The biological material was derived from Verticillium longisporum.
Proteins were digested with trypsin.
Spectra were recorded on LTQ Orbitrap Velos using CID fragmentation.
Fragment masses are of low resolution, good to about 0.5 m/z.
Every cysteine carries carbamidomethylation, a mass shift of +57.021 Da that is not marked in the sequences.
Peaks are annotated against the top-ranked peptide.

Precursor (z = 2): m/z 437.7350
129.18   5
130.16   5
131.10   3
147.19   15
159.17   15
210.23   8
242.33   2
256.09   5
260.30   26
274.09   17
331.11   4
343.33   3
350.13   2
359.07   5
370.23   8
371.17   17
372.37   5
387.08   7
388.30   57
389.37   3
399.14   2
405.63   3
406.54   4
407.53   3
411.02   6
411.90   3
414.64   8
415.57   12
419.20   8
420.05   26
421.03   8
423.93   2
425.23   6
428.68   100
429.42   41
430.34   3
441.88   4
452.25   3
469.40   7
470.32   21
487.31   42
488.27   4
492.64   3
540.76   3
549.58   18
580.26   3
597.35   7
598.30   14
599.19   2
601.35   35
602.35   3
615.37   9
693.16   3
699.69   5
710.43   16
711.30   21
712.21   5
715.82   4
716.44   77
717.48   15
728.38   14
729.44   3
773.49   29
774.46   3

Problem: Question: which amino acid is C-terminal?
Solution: Lysine, K.

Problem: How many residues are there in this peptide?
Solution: Length: 8 residues.

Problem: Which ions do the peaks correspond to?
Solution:
- y1, 147.19
- y2, 260.30
- y3, 388.30
- y5, 601.35
- y6, 716.44
- y7, 773.49
- b2, 159.17
- b3, 274.09
- b6, 615.37
- b7, 728.38
- y1-H2O, 129.18
- y1-NH3, 130.16
- y2-H2O, 242.33
- b3-H2O, 256.09
- b4-H2O, 370.23
- b4-NH3, 371.17
- b6-H2O, 597.35
- b6-NH3, 598.30
- b7-H2O, 710.43
- y4-NH3 or b5-NH3, 470.32
- y4 or b5, 487.31
- precursor-H2O++, 428.68
- b4-NH3 iso1, 372.37
- y3 iso1, 389.37
- b6-NH3 iso1, 599.19
- y5 iso1, 602.35
- y6 iso1, 717.48
- b7 iso1, 729.44
- y7 iso1, 774.46

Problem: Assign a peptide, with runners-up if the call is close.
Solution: {"TGDNVQLK": 0.99}

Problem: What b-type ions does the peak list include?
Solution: b2, b3, b6 and b7.